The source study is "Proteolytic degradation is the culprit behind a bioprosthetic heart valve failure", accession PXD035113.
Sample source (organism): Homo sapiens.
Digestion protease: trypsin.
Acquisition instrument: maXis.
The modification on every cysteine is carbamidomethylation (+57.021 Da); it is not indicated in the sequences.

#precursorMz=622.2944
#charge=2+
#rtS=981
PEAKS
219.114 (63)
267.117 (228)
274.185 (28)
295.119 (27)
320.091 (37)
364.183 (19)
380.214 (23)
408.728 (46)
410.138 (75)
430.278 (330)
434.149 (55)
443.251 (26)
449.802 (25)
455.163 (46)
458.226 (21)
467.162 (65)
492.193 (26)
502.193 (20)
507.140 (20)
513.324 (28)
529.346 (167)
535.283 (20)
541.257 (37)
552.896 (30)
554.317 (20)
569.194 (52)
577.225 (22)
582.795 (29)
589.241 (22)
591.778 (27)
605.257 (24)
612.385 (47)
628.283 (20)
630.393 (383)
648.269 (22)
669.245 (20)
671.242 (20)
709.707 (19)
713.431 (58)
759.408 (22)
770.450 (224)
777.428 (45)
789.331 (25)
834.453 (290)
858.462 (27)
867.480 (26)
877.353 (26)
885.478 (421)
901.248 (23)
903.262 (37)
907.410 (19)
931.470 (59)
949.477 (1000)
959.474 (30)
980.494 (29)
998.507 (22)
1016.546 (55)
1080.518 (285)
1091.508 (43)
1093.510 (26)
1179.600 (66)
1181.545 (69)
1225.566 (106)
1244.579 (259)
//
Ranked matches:
1) YMDGM[+15.9949]TVGVVR - 0.99
Modified residues: oxidation on M5
Error: +0.5 ppm
Explained intensity: 70%
Species: Homo sapiens
Order taken from the database: G8-V9, V10-R11
Peak assignments: {"949.48": "y9", "885.48": "y9-CH4SO", "630.39": "y6", "430.28": "y4", "834.45": "y8", "1080.52": "y10", "267.12": "a2", "770.45": "y8-CH4SO", "529.35": "y5", "410.14": "b3", "467.16": "b4", "931.47": "y9-H2O", "713.43": "y7-CH4SO", "612.39": "y6-H2O", "408.73": "y8-H2O++", "777.43": "y7", "320.09": "internal DGM[+15.9949]", "274.19": "y2", "380.21": "y7-H2O++"}